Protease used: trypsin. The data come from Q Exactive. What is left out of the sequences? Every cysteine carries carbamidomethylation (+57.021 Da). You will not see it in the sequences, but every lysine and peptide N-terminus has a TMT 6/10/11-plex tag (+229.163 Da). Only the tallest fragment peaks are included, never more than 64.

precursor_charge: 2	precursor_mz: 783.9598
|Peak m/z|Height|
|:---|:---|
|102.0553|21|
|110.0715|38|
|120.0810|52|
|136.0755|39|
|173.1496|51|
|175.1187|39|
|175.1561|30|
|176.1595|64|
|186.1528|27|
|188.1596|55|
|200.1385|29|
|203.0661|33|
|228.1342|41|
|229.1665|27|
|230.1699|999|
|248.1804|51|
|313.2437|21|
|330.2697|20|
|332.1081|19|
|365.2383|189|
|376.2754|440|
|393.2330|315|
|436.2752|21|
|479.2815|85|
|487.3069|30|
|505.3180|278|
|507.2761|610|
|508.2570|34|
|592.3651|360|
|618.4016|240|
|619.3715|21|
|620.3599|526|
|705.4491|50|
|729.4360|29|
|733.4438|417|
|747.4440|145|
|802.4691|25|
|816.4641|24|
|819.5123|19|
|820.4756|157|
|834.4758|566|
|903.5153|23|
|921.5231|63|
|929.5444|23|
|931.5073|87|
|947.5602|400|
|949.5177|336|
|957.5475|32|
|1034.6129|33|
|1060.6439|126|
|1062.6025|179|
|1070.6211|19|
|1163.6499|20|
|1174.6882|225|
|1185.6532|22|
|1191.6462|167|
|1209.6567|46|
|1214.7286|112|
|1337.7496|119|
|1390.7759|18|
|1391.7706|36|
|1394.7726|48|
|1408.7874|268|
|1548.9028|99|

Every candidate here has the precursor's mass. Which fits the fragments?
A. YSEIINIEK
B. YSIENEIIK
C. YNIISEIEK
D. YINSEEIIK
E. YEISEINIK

C, i.e. YNIISEIEK.

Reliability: 99%
Peak annotations: 102.0553 (immonium E), 136.0755 (immonium Y), 200.1385 (int. NI-CO), 228.1342 (int. NI), 230.1699 (intact tag), 365.2383 (a1), 376.2754 (y1), 393.2330 (b1), 479.2815 (a2), 487.3069 (y2-H2O), 505.3180 (y2), 507.2761 (b2), 592.3651 (a3), 618.4016 (y3), 620.3599 (b3), 705.4491 (a4), 729.4360 (y4-H2O), 733.4438 (b4), 747.4440 (y4), 802.4691 (b5-H2O), 816.4641 (y5-H2O), 820.4756 (b5), 834.4758 (y5), 921.5231 (a6), 929.5444 (y6-H2O), 931.5073 (b6-H2O), 947.5602 (y6), 949.5177 (b6), 1034.6129 (a7), 1060.6439 (y7), 1062.6025 (b7), 1163.6499 (a8), 1174.6882 (y8), 1191.6462 (b8)